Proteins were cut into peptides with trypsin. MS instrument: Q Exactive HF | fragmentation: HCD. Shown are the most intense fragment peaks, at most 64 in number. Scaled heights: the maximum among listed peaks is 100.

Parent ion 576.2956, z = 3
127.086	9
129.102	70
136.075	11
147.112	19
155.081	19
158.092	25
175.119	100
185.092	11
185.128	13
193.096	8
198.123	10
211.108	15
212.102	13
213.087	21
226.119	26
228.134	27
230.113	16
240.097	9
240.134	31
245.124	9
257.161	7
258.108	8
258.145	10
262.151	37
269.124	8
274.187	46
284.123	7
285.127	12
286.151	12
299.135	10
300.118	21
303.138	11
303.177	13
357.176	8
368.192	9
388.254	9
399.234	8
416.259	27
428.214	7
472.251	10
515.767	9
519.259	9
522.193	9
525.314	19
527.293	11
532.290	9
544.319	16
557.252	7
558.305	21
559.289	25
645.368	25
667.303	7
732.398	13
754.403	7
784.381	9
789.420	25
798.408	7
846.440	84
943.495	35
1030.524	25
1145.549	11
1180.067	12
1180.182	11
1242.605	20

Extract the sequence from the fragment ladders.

Given a precursor m/z of 576.2956 and a charge of 3+, the neutral mass equals 1725.865 Da.

y ions in order from the C-terminus, measured from water plus a proton (19.018):
y1 175.119: +156.101 = R
y2 303.177: +128.058 = Q
y3 416.259: +113.082 = L/I
y4 544.319: +128.060 = Q
y5 645.368: +101.049 = T
y6 732.398: +87.030 = S
y7 789.420: +57.022 = G
y8 846.440: +57.020 = G
y9 943.495: +97.055 = P
y10 1030.524: +87.029 = S
y11 1145.549: +115.025 = D
y12 1242.605: +97.056 = P
The whole peptide (MH+) lies 484.27 above the last y ion, matching a gap of unknown composition

The b-ion series, read from the N-terminus, with a start of 1.007 (one proton):
b2 228.134: +227.127 = a gap, perhaps A + R, or L/I + N, or Q + V
b3 357.176: +129.042 = E
b 784.381: +427.205 = a gap of unknown composition

The complement of y 1242.605 lies 128.10 from b 357.176: K

Putting the steps together: (227.127 Da)EKPDSPGGSTQLQR. This is not a full sequence. Mass does not tell L from I, so L stands for either.

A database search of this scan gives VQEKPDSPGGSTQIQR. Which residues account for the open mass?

VQ accounts for the 227.127 gap (calc. 227.127).
Total: 1725.865 Da calculated, 1725.865 Da from the precursor.

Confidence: 99%
Identified fragments:
m/z 175.119: y1
m/z 303.177: y2
m/z 416.259: y3
m/z 544.319: y4
m/z 645.368: y5
m/z 732.398: y6
m/z 789.420: y7
m/z 846.440: y8
m/z 943.495: y9
m/z 472.251: y9²⁺
m/z 1030.524: y10
m/z 515.767: y10²⁺
m/z 1145.549: y11
m/z 1242.605: y12
m/z 228.134: b2
m/z 357.176: b3
m/z 784.381: b7
m/z 158.092: y1-NH3
m/z 286.151: y2-NH3
m/z 399.234: y3-NH3
m/z 527.293: y4-NH3
m/z 211.108: b2-NH3
m/z 127.086: PG-CO internal
m/z 155.081: PG internal
m/z 185.092: SP internal
m/z 212.102: PGG internal
m/z 213.087: PD internal
m/z 230.113: TQ internal
m/z 240.097: QE-H2O internal
m/z 240.134: EK-H2O internal
m/z 258.108: QE internal
m/z 258.145: EK internal
m/z 299.135: SPGG internal
m/z 300.118: PDS internal
m/z 428.214: KPDS internal